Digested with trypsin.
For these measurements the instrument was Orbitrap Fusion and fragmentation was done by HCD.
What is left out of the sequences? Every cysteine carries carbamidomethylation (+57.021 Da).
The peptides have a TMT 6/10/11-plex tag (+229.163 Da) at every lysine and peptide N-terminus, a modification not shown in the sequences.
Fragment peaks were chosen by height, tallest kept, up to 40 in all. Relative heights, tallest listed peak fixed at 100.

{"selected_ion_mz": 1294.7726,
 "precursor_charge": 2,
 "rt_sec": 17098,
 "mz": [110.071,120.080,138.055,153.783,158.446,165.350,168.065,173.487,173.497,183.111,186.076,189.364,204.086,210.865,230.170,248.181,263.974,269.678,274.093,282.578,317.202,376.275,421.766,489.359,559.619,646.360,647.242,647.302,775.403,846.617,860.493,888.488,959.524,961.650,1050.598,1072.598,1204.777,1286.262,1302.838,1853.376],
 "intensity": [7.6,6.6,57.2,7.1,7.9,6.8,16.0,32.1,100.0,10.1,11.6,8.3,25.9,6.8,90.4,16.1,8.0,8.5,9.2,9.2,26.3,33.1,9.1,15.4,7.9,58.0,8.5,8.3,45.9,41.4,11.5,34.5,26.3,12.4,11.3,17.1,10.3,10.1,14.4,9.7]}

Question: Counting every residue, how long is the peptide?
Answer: Its length is 17 residues.

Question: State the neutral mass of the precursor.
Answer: The neutral mass is 2587.531 Da, from (m/z − 1.00728) × 2.

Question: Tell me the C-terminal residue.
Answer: Lysine [K].

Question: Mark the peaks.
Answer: 376.28 is y1+ +K, 489.36 is y2+ +L, 846.62 is y3+ +K, 961.65 is y4+ +D, 1302.84 is y7+ +VLE, 317.20 is b1+ +S, 646.36 is b4+ +LTD, 775.40 is b5+ +E, 888.49 is b6+ +L, 959.52 is b7+ +A, 1072.60 is b8+ +L, 1050.60 is b15++, 860.49 is a6+, 1286.26 is parent-NH3++, 230.17 is tag ion

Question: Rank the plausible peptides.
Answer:
* SLTDELALVDVLEDKLK [99%]

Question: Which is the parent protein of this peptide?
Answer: L-lactate dehydrogenase B chain (LDHB, P00336), residues 44 to 60 (not unique: other genes encoding it, 5).

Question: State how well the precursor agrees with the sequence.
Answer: Using the theoretical m/z of 1294.7719, one obtains an error of +0.5 ppm.

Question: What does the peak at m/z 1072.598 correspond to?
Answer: m/z 1072.598 is due to b8+, that is, the first 8 residues (SLTDELAL), charge 1+.

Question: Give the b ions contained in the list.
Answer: b1, b4, b5, b6, b7, b8 and b15.